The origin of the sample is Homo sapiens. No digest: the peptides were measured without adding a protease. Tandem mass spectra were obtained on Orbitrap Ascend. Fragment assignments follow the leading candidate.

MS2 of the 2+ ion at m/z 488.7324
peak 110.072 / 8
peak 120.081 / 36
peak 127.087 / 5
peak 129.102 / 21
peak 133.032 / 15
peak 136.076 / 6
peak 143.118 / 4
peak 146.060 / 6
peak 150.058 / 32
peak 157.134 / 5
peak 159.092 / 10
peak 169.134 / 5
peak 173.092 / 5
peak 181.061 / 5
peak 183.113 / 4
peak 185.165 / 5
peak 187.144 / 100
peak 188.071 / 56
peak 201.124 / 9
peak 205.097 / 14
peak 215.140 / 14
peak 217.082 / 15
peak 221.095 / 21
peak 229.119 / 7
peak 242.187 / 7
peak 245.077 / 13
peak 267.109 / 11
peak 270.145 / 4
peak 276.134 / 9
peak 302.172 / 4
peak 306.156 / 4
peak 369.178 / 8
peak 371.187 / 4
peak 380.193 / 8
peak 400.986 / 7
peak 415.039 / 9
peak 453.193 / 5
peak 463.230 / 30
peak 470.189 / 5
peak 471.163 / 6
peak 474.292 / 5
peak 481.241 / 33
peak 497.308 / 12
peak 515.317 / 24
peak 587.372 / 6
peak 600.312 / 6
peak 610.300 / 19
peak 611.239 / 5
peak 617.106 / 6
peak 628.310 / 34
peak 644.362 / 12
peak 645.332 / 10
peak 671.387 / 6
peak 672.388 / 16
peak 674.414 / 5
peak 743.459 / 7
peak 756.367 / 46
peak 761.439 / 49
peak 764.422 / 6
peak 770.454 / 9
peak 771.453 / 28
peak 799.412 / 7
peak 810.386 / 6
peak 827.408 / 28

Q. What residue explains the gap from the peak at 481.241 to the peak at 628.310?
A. That is a gap of 147.069, so it matches phenylalanine (F) (residue mass 147.068).

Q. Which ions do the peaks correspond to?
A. 150.058 (y(1)), 221.095 (y(2)), 267.109 (b(2)), 380.193 (b(3)), 481.241 (b(4)), 628.310 (b(5)), 756.367 (b(6)), 827.408 (b(7)), 463.230 (b(4)-H2O), 610.300 (b(5)-H2O), 810.386 (b(7)-NH3), 600.312 (a(5)), 799.412 (a(7)), 110.072 (imm. H), 120.081 (imm. F)

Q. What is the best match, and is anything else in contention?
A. HELTFQAM
How sure: firm

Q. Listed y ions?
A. y1 and y2.

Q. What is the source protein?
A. Syntaxin-binding protein 3 (STXBP3, O00186), residues 250 to 257; it is shared, with other genes numbering 2.

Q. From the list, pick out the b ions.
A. b2, b3, b4, b5, b6 and b7.

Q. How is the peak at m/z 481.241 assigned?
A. m/z 481.241 corresponds to b(4), i.e. the first 4 residues (HELT), charge 1+.